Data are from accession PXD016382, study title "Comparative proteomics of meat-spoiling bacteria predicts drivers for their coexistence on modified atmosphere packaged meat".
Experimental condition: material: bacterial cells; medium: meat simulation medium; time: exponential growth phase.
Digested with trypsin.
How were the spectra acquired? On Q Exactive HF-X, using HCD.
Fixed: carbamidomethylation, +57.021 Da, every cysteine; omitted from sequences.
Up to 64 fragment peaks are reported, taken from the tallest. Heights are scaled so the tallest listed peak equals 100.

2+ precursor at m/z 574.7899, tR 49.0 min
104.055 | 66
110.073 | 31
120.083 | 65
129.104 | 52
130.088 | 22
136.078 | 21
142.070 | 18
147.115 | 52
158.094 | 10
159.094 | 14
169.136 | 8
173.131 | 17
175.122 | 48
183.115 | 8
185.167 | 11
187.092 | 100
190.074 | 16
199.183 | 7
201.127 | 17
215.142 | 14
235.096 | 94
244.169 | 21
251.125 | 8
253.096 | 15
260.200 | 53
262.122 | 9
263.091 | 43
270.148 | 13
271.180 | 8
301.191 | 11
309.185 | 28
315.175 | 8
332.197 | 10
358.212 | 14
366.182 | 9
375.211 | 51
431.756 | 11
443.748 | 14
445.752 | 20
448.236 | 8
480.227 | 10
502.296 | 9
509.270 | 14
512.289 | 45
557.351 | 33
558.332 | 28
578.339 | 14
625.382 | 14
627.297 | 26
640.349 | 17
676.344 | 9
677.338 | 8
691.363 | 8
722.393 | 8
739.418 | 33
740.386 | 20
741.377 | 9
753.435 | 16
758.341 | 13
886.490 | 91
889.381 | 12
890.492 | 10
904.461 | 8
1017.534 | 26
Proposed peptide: MMFNIHDLK
Confidence: almost certain
Could also be: none
Modified residues: none
Chemical formula: C51H81N13O13S2
Theoretical neutral mass: 1147.5518 Da
Precursor error: +11.7 ppm
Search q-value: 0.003
Protein: Glycerol kinase (glpK, A0AAW8RBP6)
Position in protein: 190-198
Organism: Carnobacterium divergens
Residues whose order the peaks leave open: N4-I5, H6-D7
Explained peaks: 235.096 = a2, 886.490 = y7, 104.055 = immonium M, 120.083 = immonium F, 260.200 = y2, 129.104 = y1-H2O, 147.115 = y1, 512.289 = y4, 263.091 = b2, 739.418 = y6, 110.073 = immonium H, 1017.534 = y8, 130.088 = y1-NH3, 253.096 = HD internal, 509.270 = y8^2, 443.748 = y7^2, 889.381 = b7, 480.227 = NIHD internal, 262.122 = FN internal, 366.182 = IHD internal, 722.393 = y6-NH3